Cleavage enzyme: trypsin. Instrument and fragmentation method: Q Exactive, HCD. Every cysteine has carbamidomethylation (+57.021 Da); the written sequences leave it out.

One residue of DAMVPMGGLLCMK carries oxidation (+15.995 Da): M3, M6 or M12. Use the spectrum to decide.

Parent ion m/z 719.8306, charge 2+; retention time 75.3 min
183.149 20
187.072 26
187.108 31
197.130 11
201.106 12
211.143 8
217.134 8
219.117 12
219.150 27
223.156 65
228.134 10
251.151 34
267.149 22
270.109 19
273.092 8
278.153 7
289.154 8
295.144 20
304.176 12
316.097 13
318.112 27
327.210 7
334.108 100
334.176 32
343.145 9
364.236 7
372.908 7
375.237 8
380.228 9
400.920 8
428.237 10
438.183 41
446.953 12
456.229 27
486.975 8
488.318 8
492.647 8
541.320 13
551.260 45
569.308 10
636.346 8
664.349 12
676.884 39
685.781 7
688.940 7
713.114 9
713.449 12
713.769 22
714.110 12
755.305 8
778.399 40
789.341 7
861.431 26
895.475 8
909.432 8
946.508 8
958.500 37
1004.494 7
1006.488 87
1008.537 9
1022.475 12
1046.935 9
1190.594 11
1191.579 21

Modification at M3 explains b(3) at 334.108, y(8) at 909.432 and y(9) at 1006.488; modification at M6 does not. The site that agrees with b(3) at 334.108, y(4) at 551.260 and y(9) at 1006.488 is M3 and not M12. The position is M3, as in DAM[+15.9949]VPMGGLLCMK.

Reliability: 0.99
Peak annotations:
187.072 → b(2)
228.134 → internal-GGL
270.109 → b(3)-64
278.153 → y(2)
316.097 → b(3)-18
334.108 → b(3)
343.145 → internal-PMGG
438.183 → y(3)
456.229 → internal-PMGGL
551.260 → y(4)
569.308 → internal-PMGGLL
664.349 → y(5)
778.399 → y(7)
909.432 → y(8)
1006.488 → y(9)